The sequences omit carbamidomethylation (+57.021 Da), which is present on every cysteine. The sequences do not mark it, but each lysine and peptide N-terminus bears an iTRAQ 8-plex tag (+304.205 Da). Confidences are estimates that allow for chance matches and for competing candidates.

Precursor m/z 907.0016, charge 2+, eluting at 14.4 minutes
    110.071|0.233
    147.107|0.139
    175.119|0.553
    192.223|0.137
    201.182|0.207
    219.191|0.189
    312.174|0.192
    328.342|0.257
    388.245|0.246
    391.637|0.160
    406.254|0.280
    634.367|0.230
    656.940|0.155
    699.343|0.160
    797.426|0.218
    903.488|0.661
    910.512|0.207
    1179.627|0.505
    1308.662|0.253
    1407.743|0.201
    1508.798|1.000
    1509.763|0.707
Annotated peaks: y1 +R 175.119, y2 +H 312.174, y8 903.488, y10 +YL 1179.627, y11 +E 1308.662, y12 +V 1407.743, b1 +T 406.254, b3 +VE 634.367, b4 +Y 797.426, b5 +L 910.512, immonium H 110.071
Peptide candidates:
1) TVEYLHAQGVVHR	99%
Elemental formula: C74[13C]7H129N24[15N]O22; Monoisotopic mass: 1811.9949 Da; Precursor error: -3.5 ppm; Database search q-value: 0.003

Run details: Protein digestion was performed with trypsin. Mass spectrometer: Q Exactive.